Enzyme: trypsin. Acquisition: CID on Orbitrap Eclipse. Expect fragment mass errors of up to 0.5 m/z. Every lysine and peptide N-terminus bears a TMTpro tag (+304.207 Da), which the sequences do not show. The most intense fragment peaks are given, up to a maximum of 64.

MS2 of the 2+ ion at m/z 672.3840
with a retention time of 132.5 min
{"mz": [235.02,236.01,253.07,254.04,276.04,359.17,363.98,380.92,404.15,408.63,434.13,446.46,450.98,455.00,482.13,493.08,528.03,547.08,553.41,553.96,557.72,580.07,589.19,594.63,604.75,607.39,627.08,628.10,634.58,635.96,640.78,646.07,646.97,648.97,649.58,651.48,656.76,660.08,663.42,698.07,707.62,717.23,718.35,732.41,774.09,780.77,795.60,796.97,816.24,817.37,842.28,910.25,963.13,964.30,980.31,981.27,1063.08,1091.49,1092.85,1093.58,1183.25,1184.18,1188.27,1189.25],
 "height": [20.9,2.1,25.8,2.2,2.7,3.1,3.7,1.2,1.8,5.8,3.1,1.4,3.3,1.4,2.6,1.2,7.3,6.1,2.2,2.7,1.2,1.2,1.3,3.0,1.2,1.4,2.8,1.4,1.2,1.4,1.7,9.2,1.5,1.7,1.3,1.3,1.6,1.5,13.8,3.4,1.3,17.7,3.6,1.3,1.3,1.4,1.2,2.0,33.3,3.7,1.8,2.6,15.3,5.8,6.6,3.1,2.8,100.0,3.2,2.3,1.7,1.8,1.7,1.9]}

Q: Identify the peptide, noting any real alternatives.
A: EIVAVFQPH
Reliability: 99%
Next best: n/a

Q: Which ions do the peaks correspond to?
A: 253.07 -> y2, 528.03 -> y4, 627.08 -> y5, 698.07 -> y6, 910.25 -> y8, 434.13 -> b1, 547.08 -> b2, 646.07 -> b3, 717.23 -> b4, 816.24 -> b5, 963.13 -> b6, 1091.49 -> b7, 235.02 -> y2-H2O, 363.98 -> y3-NH3, 663.42 -> prec-H2O++, 646.97 -> b3 M+1, 718.35 -> b4 M+1, 817.37 -> b5 M+1, 964.30 -> b6 M+1

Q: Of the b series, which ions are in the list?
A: b1, b2, b3, b4, b5, b6 and b7.